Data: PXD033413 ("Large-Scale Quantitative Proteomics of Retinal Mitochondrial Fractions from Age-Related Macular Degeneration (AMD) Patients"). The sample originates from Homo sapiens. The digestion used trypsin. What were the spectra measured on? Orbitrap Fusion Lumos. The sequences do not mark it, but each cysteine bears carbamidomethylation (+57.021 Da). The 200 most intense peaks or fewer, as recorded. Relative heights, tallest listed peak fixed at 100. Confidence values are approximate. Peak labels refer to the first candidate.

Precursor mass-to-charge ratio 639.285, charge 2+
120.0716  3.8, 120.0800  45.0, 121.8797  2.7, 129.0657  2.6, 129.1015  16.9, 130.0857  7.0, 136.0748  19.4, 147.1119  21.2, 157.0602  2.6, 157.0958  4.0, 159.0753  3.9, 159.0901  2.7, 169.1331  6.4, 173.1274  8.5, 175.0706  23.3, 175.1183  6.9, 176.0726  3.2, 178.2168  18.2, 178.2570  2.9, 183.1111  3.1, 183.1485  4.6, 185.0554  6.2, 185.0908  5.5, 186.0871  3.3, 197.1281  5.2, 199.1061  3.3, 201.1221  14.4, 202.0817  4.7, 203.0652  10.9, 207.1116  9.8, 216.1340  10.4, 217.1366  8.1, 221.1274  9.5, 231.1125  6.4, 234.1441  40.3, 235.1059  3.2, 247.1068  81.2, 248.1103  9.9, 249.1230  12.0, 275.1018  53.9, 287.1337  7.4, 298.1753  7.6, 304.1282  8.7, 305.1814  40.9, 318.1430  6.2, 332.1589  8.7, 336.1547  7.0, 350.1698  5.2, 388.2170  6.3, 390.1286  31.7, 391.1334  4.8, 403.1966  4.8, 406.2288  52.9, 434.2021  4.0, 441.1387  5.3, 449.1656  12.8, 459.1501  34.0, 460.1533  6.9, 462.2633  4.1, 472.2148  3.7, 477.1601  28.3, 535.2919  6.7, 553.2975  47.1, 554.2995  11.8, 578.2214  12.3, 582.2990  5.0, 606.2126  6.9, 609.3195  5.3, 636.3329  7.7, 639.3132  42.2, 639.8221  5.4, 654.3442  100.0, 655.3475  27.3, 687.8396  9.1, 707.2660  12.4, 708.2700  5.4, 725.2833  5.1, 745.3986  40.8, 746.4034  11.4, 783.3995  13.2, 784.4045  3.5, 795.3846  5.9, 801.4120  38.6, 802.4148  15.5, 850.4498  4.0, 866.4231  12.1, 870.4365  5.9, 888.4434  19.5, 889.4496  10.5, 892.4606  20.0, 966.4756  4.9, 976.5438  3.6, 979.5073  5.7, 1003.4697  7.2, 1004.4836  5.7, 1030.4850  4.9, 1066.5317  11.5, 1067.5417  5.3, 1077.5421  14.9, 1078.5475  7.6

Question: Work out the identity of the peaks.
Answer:
- 654.3442: y6
- 247.1068: a2
- 275.1018: b2
- 406.2288: y4
- 553.2975: y5
- 120.0800: immonium F
- 305.1814: y3
- 234.1441: y2
- 801.4120: y7
- 459.1501: b4-H2O
- 390.1286: b3
- 477.1601: b4
- 655.3475: y6 13C
- 175.0706: int DS-CO
- 147.1119: y1
- 888.4434: y8
- 136.0748: immonium Y
- 129.1015: y1-H2O
- 802.4148: y7 13C
- 783.3995: y7-H2O
- 449.1656: a4
- 707.2660: b6-H2O
- 249.1230: int FT
- 554.2995: y5 13C
- 203.0652: int DS
- 889.4496: y8 13C
- 216.1340: y2-H2O
- 248.1103: a2 13C
- 207.1116: int SF-CO
- 221.1274: int FT-CO
- 332.1589: int TFT-H2O
- 636.3329: y6-H2O
- 1003.4697: y9
- 336.1547: int SFT
- 130.0857: y1-NH3
- 606.2126: b5-H2O
- 460.1533: b4-H2O 13C
- 231.1125: int FT-H2O
- 388.2170: y4-H2O
- 185.0554: int DS-H2O
- 318.1430: int SFT-H2O
- 870.4365: y8-H2O
- 708.2700: b6-H2O 13C
- 350.1698: int TFT
- 391.1334: b3 13C
- 159.0753: int AS
- 784.4045: y7-H2O 13C
- 235.1059: int SF
- 176.0726: int DS-CO 13C

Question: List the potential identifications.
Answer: [-17.0265]-QYDSFTFTASK
P(correct): 99%
Likely interfering peptide: VTGQFPWSSLR/2 at m/z 639.33, with y1 175.1183, b2 201.1221, y4 462.2633, y6 745.3986, y7 892.4606, y9 1077.5421